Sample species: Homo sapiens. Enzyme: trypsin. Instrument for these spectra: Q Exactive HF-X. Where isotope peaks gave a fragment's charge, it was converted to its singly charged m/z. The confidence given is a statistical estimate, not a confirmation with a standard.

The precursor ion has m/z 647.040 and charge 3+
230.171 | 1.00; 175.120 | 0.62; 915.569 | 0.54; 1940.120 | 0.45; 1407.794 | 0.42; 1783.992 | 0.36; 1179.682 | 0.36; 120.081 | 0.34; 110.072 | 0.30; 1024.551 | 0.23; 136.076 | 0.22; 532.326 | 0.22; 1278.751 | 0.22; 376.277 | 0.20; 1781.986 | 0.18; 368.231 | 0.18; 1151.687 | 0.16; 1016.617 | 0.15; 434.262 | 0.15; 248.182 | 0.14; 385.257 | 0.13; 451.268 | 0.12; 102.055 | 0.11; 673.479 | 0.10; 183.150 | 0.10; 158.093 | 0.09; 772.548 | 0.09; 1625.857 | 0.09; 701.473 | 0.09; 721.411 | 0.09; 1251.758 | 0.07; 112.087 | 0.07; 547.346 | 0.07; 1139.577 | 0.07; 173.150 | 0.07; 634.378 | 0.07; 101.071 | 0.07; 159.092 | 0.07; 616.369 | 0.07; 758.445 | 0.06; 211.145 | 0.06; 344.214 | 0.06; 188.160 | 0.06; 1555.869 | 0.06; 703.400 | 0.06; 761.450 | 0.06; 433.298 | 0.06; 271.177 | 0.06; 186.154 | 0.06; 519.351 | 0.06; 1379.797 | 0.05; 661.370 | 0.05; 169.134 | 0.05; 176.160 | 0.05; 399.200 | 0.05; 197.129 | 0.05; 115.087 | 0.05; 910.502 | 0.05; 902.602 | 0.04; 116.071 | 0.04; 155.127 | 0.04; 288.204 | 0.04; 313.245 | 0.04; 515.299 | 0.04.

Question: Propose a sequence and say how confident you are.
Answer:
- (+229.16)-NK(+229.16)VDTYVEFPLR (confidence 0.99)

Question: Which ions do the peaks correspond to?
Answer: 102.055 immonium E | 112.087 immonium R-NH3 | 120.081 immonium F | 136.076 immonium Y | 158.093 y1-NH3 | 175.120 y1 | 183.150 internal PL-CO | 211.145 internal PL | 230.171 intact tag | 271.177 y2-NH3 | 288.204 y2 | 344.214 b1 | 368.231 y3-NH3 | 385.257 y3 | 515.299 y4-NH3 | 532.326 y4 | 661.370 y5 | 673.479 a2 | 701.473 b2 | 772.548 a3 | 915.569 b4 | 1016.617 b5 | 1024.551 y8 | 1139.577 y9 | 1151.687 a6 | 1179.682 b6 | 1278.751 b7 | 1379.797 a8 | 1407.794 b8